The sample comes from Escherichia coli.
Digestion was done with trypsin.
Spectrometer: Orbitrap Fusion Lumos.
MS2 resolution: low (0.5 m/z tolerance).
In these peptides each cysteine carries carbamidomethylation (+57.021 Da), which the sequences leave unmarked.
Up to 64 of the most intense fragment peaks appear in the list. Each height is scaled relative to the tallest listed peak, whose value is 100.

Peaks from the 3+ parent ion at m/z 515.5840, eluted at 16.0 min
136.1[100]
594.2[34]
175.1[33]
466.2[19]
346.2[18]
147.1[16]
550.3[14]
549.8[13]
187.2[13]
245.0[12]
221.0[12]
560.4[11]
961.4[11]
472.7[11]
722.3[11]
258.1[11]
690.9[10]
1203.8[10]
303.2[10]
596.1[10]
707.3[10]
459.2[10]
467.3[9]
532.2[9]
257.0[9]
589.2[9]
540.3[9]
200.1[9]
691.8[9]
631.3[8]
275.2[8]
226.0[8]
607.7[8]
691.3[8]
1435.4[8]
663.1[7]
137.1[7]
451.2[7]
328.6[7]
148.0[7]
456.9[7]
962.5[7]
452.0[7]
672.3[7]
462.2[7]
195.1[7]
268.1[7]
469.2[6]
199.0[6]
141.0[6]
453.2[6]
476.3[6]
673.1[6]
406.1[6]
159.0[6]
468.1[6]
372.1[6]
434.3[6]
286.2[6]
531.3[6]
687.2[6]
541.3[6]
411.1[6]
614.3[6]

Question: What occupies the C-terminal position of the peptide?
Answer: Lysine, written K.

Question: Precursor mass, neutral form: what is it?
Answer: 1543.730 Da. Working: subtract the proton mass 1.00728 from the m/z, then multiply by 3.

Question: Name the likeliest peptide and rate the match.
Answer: MADEHGTDKTIAQK - 99%

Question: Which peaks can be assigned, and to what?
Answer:
147.1 y1
175.1 a2
257.0 y2-H2O
258.1 y2-NH3
275.2 y2
346.2 y3
372.1 b7++
459.2 y4
472.7 y9-NH3++ or y9-H2O++
549.8 y10++
560.4 y5
614.3 y11++
672.3 y12++
690.9 b13-H2O++
707.3 y13++
961.4 y9
962.5 y9 iso1

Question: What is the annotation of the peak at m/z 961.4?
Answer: The m/z 961.4 peak is y9, meaning the last 9 residues (GTDKTIAQK), charge 1+.

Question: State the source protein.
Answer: Glycerol-3-phosphate acyltransferase (plsB, P58130), residues 176 to 189.